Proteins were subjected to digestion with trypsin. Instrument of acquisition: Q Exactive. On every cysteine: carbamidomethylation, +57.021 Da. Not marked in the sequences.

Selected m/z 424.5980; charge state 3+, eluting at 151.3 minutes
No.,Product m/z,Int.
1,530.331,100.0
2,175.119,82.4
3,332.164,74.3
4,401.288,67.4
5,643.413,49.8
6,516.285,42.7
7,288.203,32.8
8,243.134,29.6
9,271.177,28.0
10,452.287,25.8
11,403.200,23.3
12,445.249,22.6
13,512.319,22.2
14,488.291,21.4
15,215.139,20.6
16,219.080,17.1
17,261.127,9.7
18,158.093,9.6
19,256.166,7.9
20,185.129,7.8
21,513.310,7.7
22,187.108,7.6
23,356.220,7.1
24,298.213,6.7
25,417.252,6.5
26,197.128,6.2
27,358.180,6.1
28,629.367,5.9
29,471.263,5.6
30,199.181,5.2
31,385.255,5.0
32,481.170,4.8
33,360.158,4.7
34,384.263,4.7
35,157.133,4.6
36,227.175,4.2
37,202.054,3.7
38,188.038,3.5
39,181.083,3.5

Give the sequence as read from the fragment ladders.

A neutral mass of 1270.772 Da follows from the precursor at m/z 424.5980 with charge 3+.

y-ion series, C-terminus onward, starting at 19.018 (water plus a proton):
y1 175.119: +156.101 = R
y2 288.203: +113.084 = L/I
y3 401.288: +113.085 = L/I
y4 530.331: +129.043 = E
y5 643.413: +113.082 = L/I
End of the y ladder to MH+: 628.37 = a gap (residues unknown)

Here is the b series, read from the N-terminus and starting from a proton (1.007):
b2 185.129: +184.122 = perhaps A + L/I (order unknown)
b3 332.164: +147.035 = M(+15.99)
b4 445.249: +113.085 = L/I
b5 516.285: +71.036 = A
b6 629.367: +113.082 = L/I

From these steps alone: <184.122>M[+15.9949]LALLELLR. I and L are not distinguished.

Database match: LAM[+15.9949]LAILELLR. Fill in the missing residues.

184.122 Da is LA, whose residues add up to 184.121.
Whole peptide: calculated 1270.768 Da, measured 1270.772.

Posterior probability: 99%
Peak labels: a2 at 157.13, y1-NH3 at 158.09, y1 at 175.12, b2 at 185.13, IL-CO internal at 199.18, LE-CO internal at 215.14, AM[+15.9949] internal at 219.08, IL internal at 227.18, LE internal at 243.13, M[+15.9949]L internal at 261.13, y2-NH3 at 271.18, y2 at 288.20, LAI internal at 298.21, b3 at 332.16, ILE internal at 356.22, y3-NH3 at 384.26, y3 at 401.29, AM[+15.9949]LA internal at 403.20, a4 at 417.25, b4 at 445.25, b5-CH4SO at 452.29, a5 at 488.29, y4-H2O at 512.32, b5 at 516.29, y4 at 530.33, b6 at 629.37, y5 at 643.41